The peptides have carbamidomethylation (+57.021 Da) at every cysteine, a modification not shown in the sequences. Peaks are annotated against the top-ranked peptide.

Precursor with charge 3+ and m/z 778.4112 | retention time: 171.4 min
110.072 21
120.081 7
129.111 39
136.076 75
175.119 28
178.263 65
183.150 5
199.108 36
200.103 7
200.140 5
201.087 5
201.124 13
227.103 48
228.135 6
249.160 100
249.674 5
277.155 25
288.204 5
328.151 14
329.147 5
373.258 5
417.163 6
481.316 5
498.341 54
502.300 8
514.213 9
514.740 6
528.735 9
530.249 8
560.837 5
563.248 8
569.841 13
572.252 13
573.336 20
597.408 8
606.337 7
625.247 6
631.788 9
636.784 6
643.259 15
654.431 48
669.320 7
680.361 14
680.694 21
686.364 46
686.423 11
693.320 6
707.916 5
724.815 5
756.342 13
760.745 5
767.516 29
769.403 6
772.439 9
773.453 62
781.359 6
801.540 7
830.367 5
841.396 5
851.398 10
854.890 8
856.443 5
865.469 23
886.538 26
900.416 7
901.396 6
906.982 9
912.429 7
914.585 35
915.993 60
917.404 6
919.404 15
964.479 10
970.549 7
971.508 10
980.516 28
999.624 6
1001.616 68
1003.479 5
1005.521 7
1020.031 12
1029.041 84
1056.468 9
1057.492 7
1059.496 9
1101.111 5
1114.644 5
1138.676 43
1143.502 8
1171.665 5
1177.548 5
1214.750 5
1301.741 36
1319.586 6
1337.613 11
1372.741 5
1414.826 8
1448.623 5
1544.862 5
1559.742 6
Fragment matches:
175.12 y1 +R
288.20 y2 +L
498.34 y4 +PI
249.67 y4^2
597.41 y5 +V
654.43 y6 +G
767.52 y7 +L
914.59 y8 +F
1001.62 y9 +S
1138.68 y10 +H
569.84 y10^2
1301.74 y11 +Y
1414.83 y12 +I
707.92 y12^2
772.44 y13^2 +E
865.47 y15^2 +GE
915.99 y16^2 +T
980.52 y17^2 +E
1029.04 y18^2 +P
686.36 y18^3
277.16 b2 +YL
919.40 b8
481.32 y4-NH3
560.84 y10-H2O^2
906.98 y16-H2O^2
971.51 y17-H2O^2
1020.03 y18-H2O^2
901.40 b8-H2O
1177.55 b10-H2O
249.16 a2
199.11 internal-PE-CO
227.10 internal-PE
328.15 internal-PET
417.16 internal-ETGE
514.21 internal-PETGE
643.26 internal-PETGEE
110.07 immonium H
120.08 immonium F
136.08 immonium Y
Top hit: YLPETGEEIYHSFLGVPILR (0.99)
Molecular formula: C110H165N25O31; Precursor mass error: +0.6 ppm; Share of listed intensity explained: 63%; Backbone bonds with an ion: 16 of 19; Source protein: phosphoenolpyruvate--protein phosphotransferase (ptsP, Q2K3T0); Location: 104-123; Organism: Rhizobium etli

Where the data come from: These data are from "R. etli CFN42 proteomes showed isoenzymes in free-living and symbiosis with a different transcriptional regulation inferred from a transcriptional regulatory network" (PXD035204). Sample source (organism): Rhizobium etli CFN 42. Sample details: strain: CFN42; material: free-living cells; setting: free-living culture; time: 6 h growth; medium: minimal medium with ammonium chloride and succinate. The protein sample was treated with trypsin for digestion. The mass spectrometer used was LTQ, with HCD as the fragmentation method.